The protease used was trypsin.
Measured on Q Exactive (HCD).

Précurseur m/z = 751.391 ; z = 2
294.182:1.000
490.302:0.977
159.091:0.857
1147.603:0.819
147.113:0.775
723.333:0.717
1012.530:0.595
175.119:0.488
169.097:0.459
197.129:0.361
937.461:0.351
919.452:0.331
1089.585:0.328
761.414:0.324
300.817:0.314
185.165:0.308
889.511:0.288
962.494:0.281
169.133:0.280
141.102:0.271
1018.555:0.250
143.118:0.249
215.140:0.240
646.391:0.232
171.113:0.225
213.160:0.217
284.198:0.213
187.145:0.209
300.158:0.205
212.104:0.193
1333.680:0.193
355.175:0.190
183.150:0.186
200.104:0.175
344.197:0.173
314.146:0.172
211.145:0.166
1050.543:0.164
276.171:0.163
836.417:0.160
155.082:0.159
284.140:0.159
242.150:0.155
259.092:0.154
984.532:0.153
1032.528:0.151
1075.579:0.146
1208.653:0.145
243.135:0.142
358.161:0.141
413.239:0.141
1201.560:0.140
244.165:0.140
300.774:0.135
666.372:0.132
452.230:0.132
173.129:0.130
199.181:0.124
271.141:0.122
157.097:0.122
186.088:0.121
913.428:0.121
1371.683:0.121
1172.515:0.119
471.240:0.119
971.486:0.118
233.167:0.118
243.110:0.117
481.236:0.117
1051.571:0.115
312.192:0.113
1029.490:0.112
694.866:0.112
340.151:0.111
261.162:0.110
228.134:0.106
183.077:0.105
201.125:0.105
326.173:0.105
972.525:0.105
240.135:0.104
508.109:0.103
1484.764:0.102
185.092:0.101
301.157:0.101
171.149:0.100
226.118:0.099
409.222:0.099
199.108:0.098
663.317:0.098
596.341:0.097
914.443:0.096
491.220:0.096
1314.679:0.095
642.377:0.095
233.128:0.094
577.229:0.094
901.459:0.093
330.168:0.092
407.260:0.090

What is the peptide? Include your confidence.
APWPLTLPGC[+57.0215]PHR, firm, 99%

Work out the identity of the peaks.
{"internal-PLT-H2O": 294.182, "W immonium": 159.091, "y10": 1147.603, "y6": 723.333, "y1": 175.119, "b2": 169.097, "y8": 937.461, "y8-H2O": 919.452, "a2": 141.102, "y11": 1333.680, "b3": 355.175, "y9": 1050.543, "y7": 836.417, "y9-H2O": 1032.528, "b4": 452.230, "internal-PLT": 312.192}
Looks chimeric with: GAGGAIITAC[+57.0215]EQLLK/2 at m/z 751.41, with y1 147.113, b3 186.088, b4 243.110, b5 314.146, y8 962.494, y9 1075.579